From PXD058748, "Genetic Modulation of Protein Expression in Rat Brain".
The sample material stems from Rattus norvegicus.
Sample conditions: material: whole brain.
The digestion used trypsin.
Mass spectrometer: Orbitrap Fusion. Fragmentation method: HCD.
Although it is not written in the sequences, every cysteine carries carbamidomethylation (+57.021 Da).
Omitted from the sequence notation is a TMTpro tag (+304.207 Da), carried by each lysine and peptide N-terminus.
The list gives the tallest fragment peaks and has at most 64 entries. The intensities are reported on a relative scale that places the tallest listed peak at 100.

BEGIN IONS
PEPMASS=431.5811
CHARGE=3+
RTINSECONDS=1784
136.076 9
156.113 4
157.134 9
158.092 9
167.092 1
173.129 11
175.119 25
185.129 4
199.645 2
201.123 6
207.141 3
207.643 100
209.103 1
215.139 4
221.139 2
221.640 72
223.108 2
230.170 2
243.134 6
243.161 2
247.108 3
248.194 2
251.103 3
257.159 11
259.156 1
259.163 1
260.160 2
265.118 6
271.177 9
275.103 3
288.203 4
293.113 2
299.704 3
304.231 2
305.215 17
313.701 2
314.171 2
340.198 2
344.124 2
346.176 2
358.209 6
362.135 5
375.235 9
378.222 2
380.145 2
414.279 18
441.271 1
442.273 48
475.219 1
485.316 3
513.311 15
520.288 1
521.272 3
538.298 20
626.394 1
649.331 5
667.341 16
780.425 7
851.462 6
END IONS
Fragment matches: 175.12 [y1 +R] | 288.20 [y2 +L] | 375.24 [y3 +S] | 538.30 [y4 +Y] | 667.34 [y5 +E] | 780.43 [y6 +L] | 851.46 [y7 +A] | 442.27 [b1 +H] | 221.64 [b1²⁺] | 513.31 [b2 +A] | 257.16 [b2²⁺] | 626.39 [b3 +L] | 313.70 [b3²⁺] | 378.22 [b4²⁺ +E] | 158.09 [y1-NH3] | 271.18 [y2-NH3] | 358.21 [y3-NH3] | 520.29 [y4-H2O] | 521.27 [y4-NH3] | 649.33 [y5-H2O] | 414.28 [a1] | 485.32 [a2] | 157.13 [int(AL-CO)] | 173.13 [int(SL-CO)] | 185.13 [int(AL)] | 201.12 [int(SL)] | 215.14 [int(LE-CO)] | 223.11 [int(YS-CO)] | 243.13 [int(LE)] | 251.10 [int(YS)] | 265.12 [int(EY-CO)] | 275.10 [int(EY-H2O)] | 293.11 [int(EY)] | 314.17 [int(ALE)] | 362.14 [int(EYS-H2O)] | 380.15 [int(EYS)] | 136.08 [imm Y] | 305.22 [tag ion]
Ranking:
1. HALEYSLR, probability 99%
Modifications: only the fixed ones
Formula: C52[13C]7H94N14[15N]2O16
Precursor mass error: +0.4 ppm
Share of listed intensity explained: 73%
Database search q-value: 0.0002
Protein's organism: Rattus norvegicus
Neutral mass: 1291.721 Da
Order not shown by the fragments: none